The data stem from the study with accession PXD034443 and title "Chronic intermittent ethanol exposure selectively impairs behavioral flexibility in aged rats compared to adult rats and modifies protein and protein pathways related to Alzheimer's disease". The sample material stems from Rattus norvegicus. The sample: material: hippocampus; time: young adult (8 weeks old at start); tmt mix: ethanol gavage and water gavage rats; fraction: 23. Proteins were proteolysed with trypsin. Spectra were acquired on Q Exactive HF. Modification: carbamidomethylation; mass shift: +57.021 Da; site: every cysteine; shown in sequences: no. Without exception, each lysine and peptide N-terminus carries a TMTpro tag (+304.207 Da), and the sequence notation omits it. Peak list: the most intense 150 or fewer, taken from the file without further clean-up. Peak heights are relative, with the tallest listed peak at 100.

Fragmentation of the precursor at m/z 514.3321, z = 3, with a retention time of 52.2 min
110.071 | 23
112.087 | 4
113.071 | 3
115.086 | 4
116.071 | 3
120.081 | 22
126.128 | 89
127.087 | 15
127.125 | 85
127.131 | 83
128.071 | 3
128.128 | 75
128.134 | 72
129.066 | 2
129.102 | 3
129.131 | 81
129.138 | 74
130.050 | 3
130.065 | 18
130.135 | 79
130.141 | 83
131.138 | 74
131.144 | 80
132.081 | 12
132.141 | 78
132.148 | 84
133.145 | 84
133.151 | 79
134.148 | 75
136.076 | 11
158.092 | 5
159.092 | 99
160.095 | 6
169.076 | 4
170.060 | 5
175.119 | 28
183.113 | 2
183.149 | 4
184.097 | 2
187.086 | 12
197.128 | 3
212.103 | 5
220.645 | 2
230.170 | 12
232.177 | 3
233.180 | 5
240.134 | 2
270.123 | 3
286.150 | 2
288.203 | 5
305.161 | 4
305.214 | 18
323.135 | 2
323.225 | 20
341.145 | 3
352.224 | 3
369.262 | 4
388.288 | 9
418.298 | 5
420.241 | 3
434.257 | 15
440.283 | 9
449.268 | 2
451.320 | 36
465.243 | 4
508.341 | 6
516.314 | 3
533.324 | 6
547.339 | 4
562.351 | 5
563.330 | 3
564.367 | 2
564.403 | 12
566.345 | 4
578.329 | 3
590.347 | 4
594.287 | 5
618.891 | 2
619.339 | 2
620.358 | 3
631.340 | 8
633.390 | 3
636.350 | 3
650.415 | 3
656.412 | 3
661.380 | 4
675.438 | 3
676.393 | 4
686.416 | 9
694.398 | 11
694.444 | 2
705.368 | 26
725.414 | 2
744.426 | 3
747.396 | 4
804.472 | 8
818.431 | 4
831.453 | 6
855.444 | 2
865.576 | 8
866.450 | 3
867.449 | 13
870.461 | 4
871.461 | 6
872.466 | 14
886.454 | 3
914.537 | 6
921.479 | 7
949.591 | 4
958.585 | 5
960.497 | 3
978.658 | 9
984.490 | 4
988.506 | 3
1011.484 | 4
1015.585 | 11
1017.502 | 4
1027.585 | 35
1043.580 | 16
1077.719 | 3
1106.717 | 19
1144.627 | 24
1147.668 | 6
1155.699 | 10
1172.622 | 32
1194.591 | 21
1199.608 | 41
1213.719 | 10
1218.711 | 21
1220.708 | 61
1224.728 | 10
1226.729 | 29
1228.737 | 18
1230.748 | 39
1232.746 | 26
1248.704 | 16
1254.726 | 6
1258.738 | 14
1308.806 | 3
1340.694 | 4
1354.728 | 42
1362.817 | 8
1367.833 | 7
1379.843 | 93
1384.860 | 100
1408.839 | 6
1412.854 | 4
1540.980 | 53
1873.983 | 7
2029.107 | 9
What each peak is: y1 +R at 175.119, y4 +QLF at 563.330, y6 +QL at 804.472, b1++ +K at 369.262, b2 +Q at 865.576, b3 +L at 978.658, b4 +Q at 1106.717, y1-NH3 at 158.092, y2-NH3 at 305.161, prec at 1540.980, imm(R-NH3) at 112.087, imm(F) at 120.081, tag ion at 305.214, reporter ion at 126.128, reporter ion at 127.125, reporter ion at 127.131, reporter ion at 128.128, reporter ion at 128.134, reporter ion at 129.131, reporter ion at 129.138, reporter ion at 130.135, reporter ion at 130.141, reporter ion at 131.138, reporter ion at 131.144, reporter ion at 132.141, reporter ion at 132.148, reporter ion at 133.145, reporter ion at 133.151, reporter ion at 134.148
Assignment: KQLQLFR (90%)
Modifications: only the fixed ones
Theoretical neutral mass: 1539.9746 Da
Mass error: -0.1 ppm
Observed mass: 1539.974 Da